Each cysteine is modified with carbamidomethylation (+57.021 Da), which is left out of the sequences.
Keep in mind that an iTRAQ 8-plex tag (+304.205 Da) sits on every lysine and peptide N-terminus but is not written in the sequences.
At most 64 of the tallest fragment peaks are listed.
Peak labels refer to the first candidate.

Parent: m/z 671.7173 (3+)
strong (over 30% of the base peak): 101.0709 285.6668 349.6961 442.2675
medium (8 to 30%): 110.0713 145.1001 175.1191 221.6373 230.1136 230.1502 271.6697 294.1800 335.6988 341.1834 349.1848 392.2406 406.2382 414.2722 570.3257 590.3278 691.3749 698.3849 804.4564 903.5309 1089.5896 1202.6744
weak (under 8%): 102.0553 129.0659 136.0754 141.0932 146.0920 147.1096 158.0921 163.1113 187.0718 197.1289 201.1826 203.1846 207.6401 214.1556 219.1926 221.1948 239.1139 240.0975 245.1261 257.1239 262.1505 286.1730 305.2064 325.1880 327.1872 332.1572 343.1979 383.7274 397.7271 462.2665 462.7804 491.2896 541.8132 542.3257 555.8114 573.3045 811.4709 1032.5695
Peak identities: y1 +R (175.1191) | y2 +S (262.1505) | y3 +S (349.1848) | y4 +L (462.2665) | y5 +Q (590.3278) | y6 +T (691.3749) | y7 +L (804.4564) | y8 +V (903.5309) | y9 +E (1032.5695) | y10 +G (1089.5896) | y11 +L (1202.6744) | b1 +H (442.2675) | b1^2 (221.6373) | b2 +Q (570.3257) | b2^2 (285.6668) | b3 +Q (698.3849) | b3^2 (349.6961) | b4 +L (811.4709) | b4^2 (406.2382) | b5^2 +L (462.7804) | b6^2 +G (491.2896) | b7^2 +E (555.8114) | y1-NH3 (158.0921) | y2-NH3 (245.1261) | y3-NH3 (332.1572) | y5-NH3 (573.3045) | b3-NH3^2 (341.1834) | b4-NH3^2 (397.7271) | a1 (414.2722) | a2 (542.3257) | int. GE (187.0718) | int. TQ (230.1136) | int. QQ (257.1239) | int. LTQ-H2O (325.1880) | int. LTQ (343.1979) | Imm-Q (101.0709) | Imm-E (102.0553) | Imm-H (110.0713)
Candidates:
* HQQLLGEVLTQLSSR (99%)
Calculated mass: 2012.1321 Da; Error: -1.0 ppm; Intensity explained: 73%; Backbone bonds with an ion: 14 of 14; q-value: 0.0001; Neutral mass: 2012.130 Da; Order not shown by the fragments: none

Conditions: Material from Capra hircus was analysed. The sample: strain: Anhui white goat; material: ovary; itraq mix: prepubertal and pubertal ovaries. The peptides come from proteins digested with trypsin. These spectra were measured on Q Exactive HF.